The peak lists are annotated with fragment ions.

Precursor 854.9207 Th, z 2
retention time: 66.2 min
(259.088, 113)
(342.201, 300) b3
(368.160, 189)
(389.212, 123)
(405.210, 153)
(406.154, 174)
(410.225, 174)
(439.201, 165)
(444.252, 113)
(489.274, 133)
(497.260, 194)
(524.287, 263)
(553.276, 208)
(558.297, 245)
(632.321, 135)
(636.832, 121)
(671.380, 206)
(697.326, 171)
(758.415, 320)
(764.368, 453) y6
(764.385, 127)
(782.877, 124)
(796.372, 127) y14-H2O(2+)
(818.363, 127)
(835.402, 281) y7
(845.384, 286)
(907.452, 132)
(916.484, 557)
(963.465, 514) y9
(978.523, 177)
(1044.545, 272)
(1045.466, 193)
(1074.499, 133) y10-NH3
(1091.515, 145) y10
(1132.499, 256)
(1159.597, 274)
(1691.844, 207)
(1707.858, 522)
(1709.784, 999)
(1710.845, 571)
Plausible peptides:
  VLEEFQGAAAENFQR [90%]
Modifications: none
Backbone bonds with an ion: 5 of 14
Source protein: Exocyst complex component sec6 (sec6, O74846)
Taxon: Schizosaccharomyces pombe
Stretches of unproven order: V1-E3, E4-F5, G7-A8, A10-R15
Probable second peptide in the scan: FGYALNQGTSINAPTR [z=2] - b3 368.160, y4 444.252, y5 558.297, y6 671.380, y7 758.415, y9 916.484, y10 1044.545

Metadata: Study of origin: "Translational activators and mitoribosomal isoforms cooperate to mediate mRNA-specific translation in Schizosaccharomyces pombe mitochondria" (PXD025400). The specimen is from Schizosaccharomyces pombe 927. Sample details: material: mitochondria; extract: anti-cMyc immunoprecipitate. Digestion enzyme: trypsin. MS used: timsTOF Pro.